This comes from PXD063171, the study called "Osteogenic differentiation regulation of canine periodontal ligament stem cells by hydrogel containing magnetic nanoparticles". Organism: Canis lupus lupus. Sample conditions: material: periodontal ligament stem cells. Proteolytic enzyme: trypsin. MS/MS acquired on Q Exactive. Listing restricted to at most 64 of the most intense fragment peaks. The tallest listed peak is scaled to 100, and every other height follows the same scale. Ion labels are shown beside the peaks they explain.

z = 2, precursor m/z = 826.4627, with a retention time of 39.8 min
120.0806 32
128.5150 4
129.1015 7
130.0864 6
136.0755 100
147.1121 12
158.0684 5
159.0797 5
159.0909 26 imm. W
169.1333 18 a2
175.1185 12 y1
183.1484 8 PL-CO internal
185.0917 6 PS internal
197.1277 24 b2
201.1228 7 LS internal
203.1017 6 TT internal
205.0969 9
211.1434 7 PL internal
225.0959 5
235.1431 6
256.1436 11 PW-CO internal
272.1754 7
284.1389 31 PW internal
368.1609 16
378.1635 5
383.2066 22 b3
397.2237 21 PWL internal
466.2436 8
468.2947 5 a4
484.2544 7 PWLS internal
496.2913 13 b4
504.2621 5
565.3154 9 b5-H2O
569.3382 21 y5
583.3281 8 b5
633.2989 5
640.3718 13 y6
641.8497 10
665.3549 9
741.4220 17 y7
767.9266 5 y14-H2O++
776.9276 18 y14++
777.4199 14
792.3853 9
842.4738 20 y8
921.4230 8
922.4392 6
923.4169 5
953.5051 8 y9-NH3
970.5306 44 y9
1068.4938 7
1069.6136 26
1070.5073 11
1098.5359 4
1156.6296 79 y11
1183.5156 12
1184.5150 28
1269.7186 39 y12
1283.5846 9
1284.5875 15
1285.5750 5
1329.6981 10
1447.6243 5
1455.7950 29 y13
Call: VPWLSVQTTAPSPLR
Confidence: very high
Mods: none
Molecular formula: C76H122N20O21
Matched intensity: 55%
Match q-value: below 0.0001
From protein: Hexosyltransferase (CHPF, A0A8I3Q6I3)
Protein positions: 580-594
Precursor neutral mass: 1650.911 Da